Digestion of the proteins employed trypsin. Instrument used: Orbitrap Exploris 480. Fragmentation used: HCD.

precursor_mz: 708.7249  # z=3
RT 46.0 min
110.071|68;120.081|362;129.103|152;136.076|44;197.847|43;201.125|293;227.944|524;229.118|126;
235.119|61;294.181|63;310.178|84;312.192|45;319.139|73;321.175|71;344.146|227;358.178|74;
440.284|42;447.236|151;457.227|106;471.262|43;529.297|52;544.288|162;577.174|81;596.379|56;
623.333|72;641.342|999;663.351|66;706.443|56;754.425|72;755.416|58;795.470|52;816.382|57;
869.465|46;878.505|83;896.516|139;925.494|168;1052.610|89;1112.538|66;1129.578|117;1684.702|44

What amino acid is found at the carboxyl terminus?
K = lysine.

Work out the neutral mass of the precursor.
A neutral mass of 2123.153 Da follows from (m/z − 1.00728) × 3.

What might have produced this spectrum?
DIDLKPITVGFGNIPPHYK - high

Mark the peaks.
110.071 is imm(H), 120.081 is imm(F), 129.103 is y1-H2O, 136.076 is imm(Y), 201.125 is a2, 229.118 is b2, 235.119 is internal PH, 294.181 is internal PIT-H2O, 310.178 is y2, 312.192 is internal PIT, 319.139 is internal FGN, 321.175 is y5 2+, 344.146 is b3, 440.284 is internal KPIT, 447.236 is y3, 457.227 is b4, 544.288 is y4, 641.342 is y5, 754.425 is y6, 795.470 is b7, 878.505 is b8-H2O, 896.516 is b8, 925.494 is y8, 1052.610 is b10, 1112.538 is y10-NH3, 1129.578 is y10

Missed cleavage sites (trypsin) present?
Count: 0.

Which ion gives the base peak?
Peak m/z 641.342 -> y5: the last 5 residues (PPHYK), charge 1+.

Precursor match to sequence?
theoretical_mz=708.7211; error=+5.3 ppm.

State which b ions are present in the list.
b2, b3, b4, b7, b8 and b10.